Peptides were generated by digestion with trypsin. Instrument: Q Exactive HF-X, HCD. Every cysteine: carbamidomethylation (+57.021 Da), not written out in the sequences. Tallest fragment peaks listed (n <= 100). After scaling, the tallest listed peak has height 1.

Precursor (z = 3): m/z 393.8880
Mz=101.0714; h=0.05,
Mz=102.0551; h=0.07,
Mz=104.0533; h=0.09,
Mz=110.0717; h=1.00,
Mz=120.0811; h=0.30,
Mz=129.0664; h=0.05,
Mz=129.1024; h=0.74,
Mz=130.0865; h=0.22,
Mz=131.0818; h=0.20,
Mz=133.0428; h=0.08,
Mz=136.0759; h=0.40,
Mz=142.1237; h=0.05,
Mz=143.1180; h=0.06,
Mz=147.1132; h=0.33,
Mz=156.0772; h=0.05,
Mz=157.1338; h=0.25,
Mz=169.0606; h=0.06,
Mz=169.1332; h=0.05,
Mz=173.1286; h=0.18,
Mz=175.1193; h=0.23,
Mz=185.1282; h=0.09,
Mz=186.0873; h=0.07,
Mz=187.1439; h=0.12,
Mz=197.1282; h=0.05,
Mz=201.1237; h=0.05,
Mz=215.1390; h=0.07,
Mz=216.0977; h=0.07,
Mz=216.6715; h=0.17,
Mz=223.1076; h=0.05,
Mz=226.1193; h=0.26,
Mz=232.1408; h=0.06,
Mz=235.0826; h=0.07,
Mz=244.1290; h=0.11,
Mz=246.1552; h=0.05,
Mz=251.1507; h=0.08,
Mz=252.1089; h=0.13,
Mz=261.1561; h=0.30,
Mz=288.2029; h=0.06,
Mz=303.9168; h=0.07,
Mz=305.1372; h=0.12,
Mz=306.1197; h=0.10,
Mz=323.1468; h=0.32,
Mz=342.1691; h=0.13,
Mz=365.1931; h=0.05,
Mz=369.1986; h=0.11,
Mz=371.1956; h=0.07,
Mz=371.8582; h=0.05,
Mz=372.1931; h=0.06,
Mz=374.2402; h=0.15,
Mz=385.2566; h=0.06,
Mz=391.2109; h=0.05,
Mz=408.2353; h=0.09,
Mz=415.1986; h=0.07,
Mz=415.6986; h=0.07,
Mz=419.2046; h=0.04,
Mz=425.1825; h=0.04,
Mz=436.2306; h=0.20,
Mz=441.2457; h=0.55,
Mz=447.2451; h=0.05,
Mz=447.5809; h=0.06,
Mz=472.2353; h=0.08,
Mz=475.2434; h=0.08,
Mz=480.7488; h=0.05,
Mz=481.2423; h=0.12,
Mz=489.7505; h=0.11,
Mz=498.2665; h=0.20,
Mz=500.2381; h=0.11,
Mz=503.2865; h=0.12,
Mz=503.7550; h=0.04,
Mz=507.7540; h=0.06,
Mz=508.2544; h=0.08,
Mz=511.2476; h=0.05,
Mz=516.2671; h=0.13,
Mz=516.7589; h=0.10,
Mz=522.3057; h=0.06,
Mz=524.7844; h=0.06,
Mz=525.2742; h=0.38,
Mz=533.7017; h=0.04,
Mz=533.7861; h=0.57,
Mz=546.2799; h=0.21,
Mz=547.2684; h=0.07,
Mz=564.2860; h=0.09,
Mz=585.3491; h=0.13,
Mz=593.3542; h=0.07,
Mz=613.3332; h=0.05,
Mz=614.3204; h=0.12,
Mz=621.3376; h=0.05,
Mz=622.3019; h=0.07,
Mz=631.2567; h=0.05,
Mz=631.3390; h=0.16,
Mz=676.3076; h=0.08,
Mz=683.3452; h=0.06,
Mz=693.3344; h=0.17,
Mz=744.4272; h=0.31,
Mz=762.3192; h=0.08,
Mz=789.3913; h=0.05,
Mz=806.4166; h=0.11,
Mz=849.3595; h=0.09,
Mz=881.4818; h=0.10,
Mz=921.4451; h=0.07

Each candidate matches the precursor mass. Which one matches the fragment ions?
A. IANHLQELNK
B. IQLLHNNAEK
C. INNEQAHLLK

A

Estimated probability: 99%
Peak assignments: 147.1132 [y1], 261.1561 [y2], 131.0818 [y2^2+], 374.2402 [y3], 503.2865 [y4], 631.3390 [y5], 744.4272 [y6], 881.4818 [y7], 441.2457 [y7^2+], 498.2665 [y8^2+], 533.7861 [y9^2+], 185.1282 [b2], 436.2306 [b4], 806.4166 [b7], 129.1024 [y1-H2O], 130.0865 [y1-NH3], 244.1290 [y2-NH3], 613.3332 [y5-H2O], 614.3204 [y5-NH3], 489.7505 [y8-NH3^2+], 524.7844 [y9-H2O^2+], 525.2742 [y9-NH3^2+], 419.2046 [b4-NH3], 789.3913 [b7-NH3], 157.1338 [a2], 408.2353 [a4], 186.0873 [int(AN)], 251.1507 [int(HL)], 252.1089 [int(NH)], 323.1468 [int(ANH)], 365.1931 [int(NHL)], 371.1956 [int(LQE)], 508.2544 [int(HLQE)], 101.0714 [imm. Q], 102.0551 [imm. E], 110.0717 [imm. H]